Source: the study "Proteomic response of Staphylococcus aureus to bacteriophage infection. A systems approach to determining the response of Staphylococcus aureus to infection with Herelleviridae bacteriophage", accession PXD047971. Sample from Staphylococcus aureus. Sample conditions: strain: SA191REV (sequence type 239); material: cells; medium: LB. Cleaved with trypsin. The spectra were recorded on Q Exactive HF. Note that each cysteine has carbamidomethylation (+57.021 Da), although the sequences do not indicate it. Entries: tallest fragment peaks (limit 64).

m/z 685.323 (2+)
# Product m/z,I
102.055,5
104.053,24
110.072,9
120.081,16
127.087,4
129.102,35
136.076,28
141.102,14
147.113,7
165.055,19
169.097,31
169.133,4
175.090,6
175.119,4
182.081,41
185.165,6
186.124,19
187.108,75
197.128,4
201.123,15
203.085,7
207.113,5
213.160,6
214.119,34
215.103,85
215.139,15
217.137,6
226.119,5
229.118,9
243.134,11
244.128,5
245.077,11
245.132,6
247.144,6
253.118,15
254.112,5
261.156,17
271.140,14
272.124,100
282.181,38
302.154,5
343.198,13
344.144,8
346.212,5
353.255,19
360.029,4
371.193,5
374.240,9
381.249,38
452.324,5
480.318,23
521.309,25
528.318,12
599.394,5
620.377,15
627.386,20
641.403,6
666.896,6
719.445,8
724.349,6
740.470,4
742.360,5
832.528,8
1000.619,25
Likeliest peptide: ELVDEVGMLMAY - 70%
Neutral mass: 1368.631 Da
Annotation: 182.08 (y1) | 253.12 (y2) | 243.13 (b2) | 742.36 (b7) | 724.35 (b7-18) | 102.06 (a1) | 215.14 (a2) | 104.05 (imm. M) | 136.08 (imm. Y)